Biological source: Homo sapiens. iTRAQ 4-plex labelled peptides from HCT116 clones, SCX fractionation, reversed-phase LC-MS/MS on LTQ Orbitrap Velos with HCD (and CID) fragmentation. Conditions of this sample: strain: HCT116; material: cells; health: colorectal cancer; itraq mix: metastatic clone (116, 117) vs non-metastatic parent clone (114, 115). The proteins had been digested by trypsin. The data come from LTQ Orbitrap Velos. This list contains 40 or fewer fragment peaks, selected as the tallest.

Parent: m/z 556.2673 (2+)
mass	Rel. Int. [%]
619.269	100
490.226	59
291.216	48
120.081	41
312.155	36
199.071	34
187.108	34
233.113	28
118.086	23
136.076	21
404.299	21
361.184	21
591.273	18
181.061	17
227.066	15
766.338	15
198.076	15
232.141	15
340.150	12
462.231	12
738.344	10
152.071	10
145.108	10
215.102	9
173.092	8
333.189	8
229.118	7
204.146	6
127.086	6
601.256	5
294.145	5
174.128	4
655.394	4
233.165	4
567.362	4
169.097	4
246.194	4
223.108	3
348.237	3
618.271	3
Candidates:
  (itraq4)-SEEEFIDV (0.99)
PTMs: an iTRAQ 4-plex tag on the N-terminus | Precursor error: -0.2 ppm | Matched intensity: 55% | Cleavages seen: 7 of 7 | Protein match: Swi5-dependent recombination DNA repair protein 1 homolog (SFR1, Q86XK3) | Taxon: Homo sapiens | Order taken from the database: none
What each peak is:
m/z 118.086: y1
m/z 120.081: imm. F
m/z 145.108: whole tag
m/z 204.146: a1
m/z 215.102: y2-H2O
m/z 229.118: internal ID
m/z 232.141: b1
m/z 233.113: y2
m/z 333.189: a2
m/z 361.184: b2
m/z 462.231: a3
m/z 490.226: b3
m/z 591.273: a4
m/z 601.256: b4-H2O
m/z 619.269: b4
m/z 738.344: a5
m/z 766.338: b5